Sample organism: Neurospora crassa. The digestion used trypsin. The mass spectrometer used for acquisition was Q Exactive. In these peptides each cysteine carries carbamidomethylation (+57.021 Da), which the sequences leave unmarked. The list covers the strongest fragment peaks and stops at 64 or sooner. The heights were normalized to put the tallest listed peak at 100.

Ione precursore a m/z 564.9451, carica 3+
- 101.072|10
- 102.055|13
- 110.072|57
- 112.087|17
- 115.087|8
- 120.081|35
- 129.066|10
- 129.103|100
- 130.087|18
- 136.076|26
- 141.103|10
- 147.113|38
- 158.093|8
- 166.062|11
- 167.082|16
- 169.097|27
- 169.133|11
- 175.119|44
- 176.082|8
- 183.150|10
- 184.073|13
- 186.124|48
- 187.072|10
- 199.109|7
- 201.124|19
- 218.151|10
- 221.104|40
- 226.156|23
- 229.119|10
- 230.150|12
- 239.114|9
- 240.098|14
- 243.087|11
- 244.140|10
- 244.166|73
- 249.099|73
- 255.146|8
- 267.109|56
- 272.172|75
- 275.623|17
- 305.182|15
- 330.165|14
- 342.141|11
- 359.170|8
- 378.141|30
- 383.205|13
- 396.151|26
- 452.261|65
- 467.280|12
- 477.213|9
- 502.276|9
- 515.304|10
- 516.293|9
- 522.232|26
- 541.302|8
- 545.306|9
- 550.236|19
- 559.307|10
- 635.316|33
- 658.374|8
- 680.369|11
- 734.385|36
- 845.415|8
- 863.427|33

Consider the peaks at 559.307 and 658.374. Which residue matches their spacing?
They sit 99.067 apart, and that matches valine (V) (residue mass 99.068).

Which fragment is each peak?
175.119 y1
272.172 y2
550.236 y4
275.623 y4²⁺
230.150 b2
559.307 b5
658.374 b6
158.093 y1-NH3
255.146 y2-NH3
452.261 y4-H3PO4
267.109 y4-NH3²⁺
680.369 y6-H3PO4
541.302 b5-H2O
330.165 internal-TEV
101.072 immonium Q
102.055 immonium E
112.087 immonium R-NH3

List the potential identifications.
1. TKTEVVEQDLPT[+79.9663]PR - almost certain

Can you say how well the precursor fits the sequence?
The theoretical m/z is 564.9450, which gives an error of +0.2 ppm.

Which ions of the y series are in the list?
y1, y2 and y4.